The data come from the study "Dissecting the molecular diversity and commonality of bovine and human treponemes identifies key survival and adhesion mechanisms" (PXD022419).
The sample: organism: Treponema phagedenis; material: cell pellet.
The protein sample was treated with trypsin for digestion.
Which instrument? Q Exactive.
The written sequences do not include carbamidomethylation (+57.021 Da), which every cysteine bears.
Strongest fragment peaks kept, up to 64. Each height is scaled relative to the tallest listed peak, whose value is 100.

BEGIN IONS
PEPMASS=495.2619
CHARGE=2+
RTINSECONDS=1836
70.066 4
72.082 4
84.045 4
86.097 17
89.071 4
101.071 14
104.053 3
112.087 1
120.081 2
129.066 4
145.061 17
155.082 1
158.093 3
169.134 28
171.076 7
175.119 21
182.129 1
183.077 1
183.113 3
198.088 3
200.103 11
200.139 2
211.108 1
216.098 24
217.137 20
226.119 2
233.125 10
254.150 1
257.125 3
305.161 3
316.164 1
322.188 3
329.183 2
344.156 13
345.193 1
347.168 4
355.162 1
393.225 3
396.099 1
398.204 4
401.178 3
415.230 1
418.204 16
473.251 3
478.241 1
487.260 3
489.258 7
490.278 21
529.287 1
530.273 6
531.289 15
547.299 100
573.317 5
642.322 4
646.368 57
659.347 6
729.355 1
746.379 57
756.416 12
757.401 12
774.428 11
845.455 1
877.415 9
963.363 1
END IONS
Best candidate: SGAQVGPAFR (confidence 99%)
Elemental formula: C43H68N14O13 | Calculated monoisotopic mass: 988.5090 Da | Error: +0.2 ppm | Share of listed intensity explained: 58% | Protein: Formate acetyltransferase (pflB, A0AAE6IX37) | Location: 445-454 | Order taken from the database: S1-G2
Fragment annotation:
y1: 175.119
y2: 322.188
y3: 393.225
y4: 490.278
y5: 547.299
y6: 646.368
y7: 774.428
b2: 145.061
b3: 216.098
b4: 344.156
y1-17: 158.093
y2-17: 305.161
y4-17: 473.251
y5-17: 530.273
y7-17: 757.401
b3-18: 198.088
a4: 316.164
internal-GA: 129.066
internal-GP: 155.082
internal-AQ: 200.103
internal-GPA: 226.119
internal-VGP: 254.150
internal-GAQ: 257.125
immonium P: 70.066
immonium V: 72.082
immonium Q-17: 84.045
immonium Q: 101.071
immonium R-17: 112.087
immonium F: 120.081